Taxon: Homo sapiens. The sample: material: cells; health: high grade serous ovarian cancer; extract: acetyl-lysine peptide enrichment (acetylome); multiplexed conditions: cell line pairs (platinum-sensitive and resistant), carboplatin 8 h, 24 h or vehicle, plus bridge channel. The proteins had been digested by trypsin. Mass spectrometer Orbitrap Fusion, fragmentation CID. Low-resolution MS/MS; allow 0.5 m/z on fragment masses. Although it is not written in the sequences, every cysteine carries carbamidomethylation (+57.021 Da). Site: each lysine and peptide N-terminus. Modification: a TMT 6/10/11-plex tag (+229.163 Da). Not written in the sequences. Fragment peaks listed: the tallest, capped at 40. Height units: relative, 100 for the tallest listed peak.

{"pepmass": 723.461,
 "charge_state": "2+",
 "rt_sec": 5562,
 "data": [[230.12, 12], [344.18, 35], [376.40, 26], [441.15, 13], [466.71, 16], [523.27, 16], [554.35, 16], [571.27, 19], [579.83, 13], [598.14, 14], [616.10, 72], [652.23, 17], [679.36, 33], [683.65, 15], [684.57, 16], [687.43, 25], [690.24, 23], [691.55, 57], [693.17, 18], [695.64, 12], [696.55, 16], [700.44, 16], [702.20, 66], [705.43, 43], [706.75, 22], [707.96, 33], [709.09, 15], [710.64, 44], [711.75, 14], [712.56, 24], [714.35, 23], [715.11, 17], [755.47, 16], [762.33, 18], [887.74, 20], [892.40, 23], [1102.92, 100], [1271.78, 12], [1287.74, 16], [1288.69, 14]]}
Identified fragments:
- y5, 571.27
- y6 +I, 684.57
- y7 +A, 755.47
- y8 +H, 892.40
- y10 +PI, 1102.92
- b1 +N, 344.18
- b2 +P, 441.15
- b3 +I, 554.35
- b4 +H, 691.55
- b5 +A, 762.33
- b7^2+ +IG, 466.71
- b8^2+ +L, 523.27
- b9^2+ +L, 579.83
- b10 +I, 1271.78
- precursor-H2O^2+, 714.35
Proposed peptide: NPIHAIGLLIR (99%)
Elemental formula: C64[13C]4H117N18[15N]O15; Intensity explained: 39%; Bonds covered: 10 of 10; Protein: Nuclear pore complex protein Nup160 (NUP160, Q12769); Location: 667-677; Precursor neutral mass: 1444.907 Da